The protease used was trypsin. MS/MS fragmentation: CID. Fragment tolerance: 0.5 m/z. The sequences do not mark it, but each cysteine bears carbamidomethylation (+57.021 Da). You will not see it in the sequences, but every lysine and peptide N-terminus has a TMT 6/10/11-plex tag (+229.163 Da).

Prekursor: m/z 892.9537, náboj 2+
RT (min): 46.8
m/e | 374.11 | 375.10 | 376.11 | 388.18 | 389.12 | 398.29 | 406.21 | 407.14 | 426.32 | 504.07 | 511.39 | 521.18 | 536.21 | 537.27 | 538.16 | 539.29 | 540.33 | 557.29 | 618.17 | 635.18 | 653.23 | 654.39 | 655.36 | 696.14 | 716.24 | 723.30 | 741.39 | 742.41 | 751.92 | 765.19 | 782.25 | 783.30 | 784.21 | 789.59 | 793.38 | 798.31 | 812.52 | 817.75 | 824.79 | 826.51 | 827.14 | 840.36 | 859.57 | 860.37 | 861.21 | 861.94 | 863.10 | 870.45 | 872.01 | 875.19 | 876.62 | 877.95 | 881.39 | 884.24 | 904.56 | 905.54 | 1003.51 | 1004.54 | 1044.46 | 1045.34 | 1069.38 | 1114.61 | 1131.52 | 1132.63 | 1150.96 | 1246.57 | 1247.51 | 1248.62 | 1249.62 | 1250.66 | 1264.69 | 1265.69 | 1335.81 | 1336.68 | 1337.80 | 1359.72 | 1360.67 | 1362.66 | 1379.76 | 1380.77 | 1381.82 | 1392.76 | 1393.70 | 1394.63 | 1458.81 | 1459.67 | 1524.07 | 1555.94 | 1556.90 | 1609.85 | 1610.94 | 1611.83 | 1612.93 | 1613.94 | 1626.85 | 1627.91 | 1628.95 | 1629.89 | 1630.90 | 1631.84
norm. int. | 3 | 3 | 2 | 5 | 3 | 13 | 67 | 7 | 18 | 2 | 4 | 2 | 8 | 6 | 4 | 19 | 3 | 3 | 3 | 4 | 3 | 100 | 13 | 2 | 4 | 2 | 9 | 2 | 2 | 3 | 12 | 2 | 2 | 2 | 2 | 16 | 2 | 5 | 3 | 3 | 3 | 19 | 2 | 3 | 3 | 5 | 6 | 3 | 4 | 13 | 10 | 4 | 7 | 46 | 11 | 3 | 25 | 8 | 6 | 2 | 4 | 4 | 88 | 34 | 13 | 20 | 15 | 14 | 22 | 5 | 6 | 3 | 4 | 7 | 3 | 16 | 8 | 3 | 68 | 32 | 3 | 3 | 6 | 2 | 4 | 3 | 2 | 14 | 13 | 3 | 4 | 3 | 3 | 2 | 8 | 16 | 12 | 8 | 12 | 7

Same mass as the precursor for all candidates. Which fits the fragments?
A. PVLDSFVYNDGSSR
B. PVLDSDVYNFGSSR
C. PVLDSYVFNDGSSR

C, that is, PVLDSYVFNDGSSR.

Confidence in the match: very high
Peaks accounted for: y4 406.21, y5 521.18, y6 635.18, y7 782.25, y8 881.39, y9 1044.46, y10 1131.52, y11 1246.57, y12 1359.72, y13 1458.81, b2 426.32, b3 539.29, b4 654.39, b5 741.39, b6 904.56, b7 1003.51, b9 1264.69, b10 1379.76, b13 1610.94, y4-18 388.18, b10-17 1362.66, a2 398.29, a3 511.39, a6 876.62, precursor-18^2 884.24, y4 isotope 407.14, b3 isotope 540.33, b4 isotope 655.36, b5 isotope 742.41, y7 isotope 783.30, b6 isotope 905.54, b7 isotope 1004.54, y9 isotope 1045.34, y10 isotope 1132.63, y11 isotope 1247.51, b9 isotope 1265.69, y12 isotope 1360.67, b10 isotope 1380.77, y13 isotope 1459.67, b13 isotope 1611.83